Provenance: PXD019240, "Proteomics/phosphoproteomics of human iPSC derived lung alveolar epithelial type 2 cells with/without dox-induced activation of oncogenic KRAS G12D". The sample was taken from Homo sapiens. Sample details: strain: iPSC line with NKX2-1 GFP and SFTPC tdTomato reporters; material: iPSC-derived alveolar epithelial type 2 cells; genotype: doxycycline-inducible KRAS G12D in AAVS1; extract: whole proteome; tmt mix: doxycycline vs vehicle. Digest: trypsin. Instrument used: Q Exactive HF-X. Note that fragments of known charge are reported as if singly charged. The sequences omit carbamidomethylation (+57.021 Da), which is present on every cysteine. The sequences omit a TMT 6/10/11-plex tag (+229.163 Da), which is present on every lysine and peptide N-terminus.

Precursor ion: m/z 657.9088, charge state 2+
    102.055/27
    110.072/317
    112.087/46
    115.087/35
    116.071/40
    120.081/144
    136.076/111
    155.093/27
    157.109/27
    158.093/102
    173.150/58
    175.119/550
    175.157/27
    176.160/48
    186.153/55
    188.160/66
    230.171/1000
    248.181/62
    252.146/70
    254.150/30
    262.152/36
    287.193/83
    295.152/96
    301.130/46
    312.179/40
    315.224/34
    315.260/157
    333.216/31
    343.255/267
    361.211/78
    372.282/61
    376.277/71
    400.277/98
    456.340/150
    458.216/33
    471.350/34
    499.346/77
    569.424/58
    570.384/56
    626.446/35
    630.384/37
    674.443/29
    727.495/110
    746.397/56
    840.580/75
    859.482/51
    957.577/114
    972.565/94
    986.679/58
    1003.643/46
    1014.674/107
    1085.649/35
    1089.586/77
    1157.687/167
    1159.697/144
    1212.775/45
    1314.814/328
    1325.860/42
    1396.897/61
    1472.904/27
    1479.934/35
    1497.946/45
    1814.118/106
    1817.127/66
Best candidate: LLIGTLYHR (prob. 99%)
Chemical formula: C59[13C]4H104N15[15N]O14
Theoretical neutral mass: 1313.8022 Da
Intensity explained: 59%
Residues whose order the peaks leave open: none
Ion assignments:
110.072,imm H
112.087,imm R-NH3
136.076,imm Y
157.109,y1-H2O
158.093,y1-NH3
175.119,y1
230.171,tag ion
295.152,y2-NH3
312.179,y2
315.260,a1
343.255,b1
456.340,b2
458.216,y3-NH3
569.424,b3
626.446,b4
727.495,b5
746.397,y6
840.580,b6
859.482,y7
972.565,y8
1003.643,b7
1314.814,parent